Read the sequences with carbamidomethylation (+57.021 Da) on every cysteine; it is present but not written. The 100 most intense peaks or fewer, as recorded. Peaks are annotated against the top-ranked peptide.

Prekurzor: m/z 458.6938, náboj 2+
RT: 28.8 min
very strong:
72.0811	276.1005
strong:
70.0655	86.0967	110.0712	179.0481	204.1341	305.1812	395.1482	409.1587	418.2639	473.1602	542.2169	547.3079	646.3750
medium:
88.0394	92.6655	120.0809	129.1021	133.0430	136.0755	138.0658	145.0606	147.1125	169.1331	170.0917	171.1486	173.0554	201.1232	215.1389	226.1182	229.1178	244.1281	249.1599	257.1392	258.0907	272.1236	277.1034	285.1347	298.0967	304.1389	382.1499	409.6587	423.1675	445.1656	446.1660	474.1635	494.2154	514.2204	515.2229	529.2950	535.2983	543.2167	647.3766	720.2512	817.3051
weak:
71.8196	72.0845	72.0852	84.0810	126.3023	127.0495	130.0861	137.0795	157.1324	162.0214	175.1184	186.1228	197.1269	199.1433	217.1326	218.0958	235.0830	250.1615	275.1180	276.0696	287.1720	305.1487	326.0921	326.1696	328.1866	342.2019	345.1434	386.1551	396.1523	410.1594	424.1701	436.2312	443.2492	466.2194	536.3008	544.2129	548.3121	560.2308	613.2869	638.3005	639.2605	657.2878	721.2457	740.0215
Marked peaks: immonium P 70.0655, immonium V 72.0811, immonium H 110.0712, immonium F 120.0809, immonium C(cam) 133.0430, a2 169.1331, y1 179.0481, b2 197.1269, y2-H2O 258.0907, y2 276.1005, y2 isotope 277.1034, internal PCH 395.1482, internal PCH isotope 396.1523, y6++ 409.1587, y6++ isotope 409.6587, y6++ 2nd isotope 410.1594, y3 423.1675, y3 isotope 424.1701, internal CHF 445.1656, internal CHF isotope 446.1660, a4 466.2194, b4 494.2154, y4-H2O 542.2169, y4-H2O isotope 543.2167, y4 560.2308, y5 720.2512, y6 817.3051
Proposed peptide: VPCHFPC
Assignment confidence: 99%
Not ruled out: nothing close
Modified residues: only the fixed ones
Formula: C40H57N11O10S2
Theoretical neutral mass: 915.3731 Da
Precursor error: -0.1 ppm
Explained intensity: 49%
Backbone bonds with an ion: 6 of 6
Protein: Polymeric immunoglobulin receptor (PIGR, P01833)
Residues: 480-486
Observed mass: 915.373 Da
Cleavage: one end was not made by the enzyme
Stretches of unproven order: none

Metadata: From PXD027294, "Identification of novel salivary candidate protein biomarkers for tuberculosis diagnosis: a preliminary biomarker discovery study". The sample material stems from Homo sapiens. Salivary proteins methanol/chloroform precipitated, FASP trypsin digestion, C18 desalting; nanoLC C18 (60 min 6-40% acetonitrile gradient) on Q Exactive Orbitrap, top-10 data-dependent acquisition, positive mode. The sample: material: saliva. enzyme=trypsin. Setup: Q Exactive, HCD.